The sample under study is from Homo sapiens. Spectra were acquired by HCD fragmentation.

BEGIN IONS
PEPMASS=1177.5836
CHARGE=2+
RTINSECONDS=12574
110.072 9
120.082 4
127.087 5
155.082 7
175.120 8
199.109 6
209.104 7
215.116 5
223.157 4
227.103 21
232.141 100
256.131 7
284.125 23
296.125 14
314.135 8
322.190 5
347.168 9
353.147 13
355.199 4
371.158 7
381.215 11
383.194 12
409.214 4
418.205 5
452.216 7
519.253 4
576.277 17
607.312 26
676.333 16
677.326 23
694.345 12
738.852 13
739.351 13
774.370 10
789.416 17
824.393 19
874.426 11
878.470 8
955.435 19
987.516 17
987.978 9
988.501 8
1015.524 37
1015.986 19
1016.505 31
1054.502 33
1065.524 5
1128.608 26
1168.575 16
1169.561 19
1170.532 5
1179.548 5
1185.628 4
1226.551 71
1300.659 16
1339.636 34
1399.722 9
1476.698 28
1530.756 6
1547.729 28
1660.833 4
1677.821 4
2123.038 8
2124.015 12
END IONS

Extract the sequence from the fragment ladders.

The 2+ precursor ion, m/z 1177.5836, has neutral mass 2353.153 Da.

y ladder from the C-terminus, baseline water + proton = 19.018:
y1 175.120: +156.102 = R
y2 232.141: +57.021 = G
y3 347.168: +115.027 = D
y4 418.205: +71.037 = A
y5 519.253: +101.048 = T
y6 576.277: +57.024 = G
y7 677.326: +101.049 = T
y8 824.393: +147.067 = F
y9 955.435: +131.042 = M
y10 1054.502: +99.067 = V
y12 1226.551: +172.049 = maybe D + G; order not shown
y13 1339.636: +113.085 = L/I
y14 1476.698: +137.062 = H
y15 1547.729: +71.031 = A
Remainder from the last y ion to MH+: 806.43 = a gap, not read here

b series, read from the N-terminus, starting from a proton (1.007):
b 381.215: +380.208 = a gap, not read here
b 607.312: +226.097 = maybe E + P; order not shown
b 694.345: +87.033 = S
b 878.470: +184.125 = maybe A + L/I; order not shown
b 1015.524: +137.054 = H
b 1128.608: +113.084 = L/I
b 1185.628: +57.020 = G
b 1300.659: +115.031 = D
b 1399.722: +99.063 = V
b 1530.756: +131.034 = M

The complement of y 1547.729 lies 113.09 from b 694.345: L/I

Sequence with mass gaps: [380.208 Da][226.097 Da]SLAHLGDVMFTGTADGR. Leu and Ile weigh the same, so both are written L.

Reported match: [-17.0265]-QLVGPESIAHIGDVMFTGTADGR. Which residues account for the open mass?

[-17.0265]-QLVG weighs 380.206, for the gap of 380.208.
PE weighs 226.095, for the gap of 226.097.
The peptide's calculated mass is 2353.137 Da.

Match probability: 99%
Peak labels:
- Imm-H, 110.072
- Imm-F, 120.082
- int(GP-CO), 127.087
- int(GP), 155.082
- y1+, 175.120
- int(PE-CO), 199.109
- int(AH), 209.104
- y2-NH3+, 215.116
- int(PE), 227.103
- y2+, 232.141
- int(GPE), 284.125
- int(PES-H2O), 296.125
- int(PES), 314.135
- int(IAH), 322.190
- y3+, 347.168
- int(GPES), 371.158
- b4+, 381.215
- int(VGPE), 383.194
- y4+, 418.205
- y5+, 519.253
- y6+, 576.277
- b6+, 607.312
- b7-H2O+, 676.333
- y7+, 677.326
- b7+, 694.345
- y14++, 738.852
- y14++ isotope, 739.351
- y15++, 774.370
- b8-H2O+, 789.416
- y8+, 824.393
- y17++, 874.426
- b9+, 878.470
- y9+, 955.435
- b10+, 1015.524
- y20++, 1015.986
- y10+, 1054.502
- y21++, 1065.524
- b11+, 1128.608
- parent-H2O++, 1168.575
- b12+, 1185.628
- y12+, 1226.551
- b13+, 1300.659
- y13+, 1339.636
- b14+, 1399.722
- y14+, 1476.698
- b15+, 1530.756
- y15+, 1547.729
- b21+, 2123.038